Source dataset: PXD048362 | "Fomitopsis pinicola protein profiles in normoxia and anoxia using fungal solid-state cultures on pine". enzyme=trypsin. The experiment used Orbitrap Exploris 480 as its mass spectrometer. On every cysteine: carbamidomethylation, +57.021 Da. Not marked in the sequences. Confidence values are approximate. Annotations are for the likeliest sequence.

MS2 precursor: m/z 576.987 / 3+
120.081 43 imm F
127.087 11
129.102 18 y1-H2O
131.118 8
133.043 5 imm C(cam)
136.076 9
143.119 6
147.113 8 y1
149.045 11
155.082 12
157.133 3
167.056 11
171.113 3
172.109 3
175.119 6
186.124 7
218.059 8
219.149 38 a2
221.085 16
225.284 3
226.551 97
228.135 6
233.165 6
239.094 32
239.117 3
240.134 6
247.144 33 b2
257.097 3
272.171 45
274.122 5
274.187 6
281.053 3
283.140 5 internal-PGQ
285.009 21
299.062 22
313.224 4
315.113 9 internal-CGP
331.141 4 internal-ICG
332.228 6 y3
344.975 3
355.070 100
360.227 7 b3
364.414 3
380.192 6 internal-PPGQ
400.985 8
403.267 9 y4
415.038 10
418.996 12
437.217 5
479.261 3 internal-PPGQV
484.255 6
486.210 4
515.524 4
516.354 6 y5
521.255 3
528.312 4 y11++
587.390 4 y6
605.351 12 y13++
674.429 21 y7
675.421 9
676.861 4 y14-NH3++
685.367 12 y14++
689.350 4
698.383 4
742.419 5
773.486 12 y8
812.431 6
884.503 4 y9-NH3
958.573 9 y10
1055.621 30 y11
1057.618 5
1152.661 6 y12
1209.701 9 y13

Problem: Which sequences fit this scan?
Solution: VFICGPPGQVSAIAGKK
ID confidence: confident, 99%
Also possible: none
Probably mixed in: LGGINTIPDPR (2+, m/z 576.82): 171.11 (b2) | 175.12 (y1) | 228.14 (b3) | 272.17 (y2) | 484.26 (y4) | 698.38 (y6) | 812.43 (y7)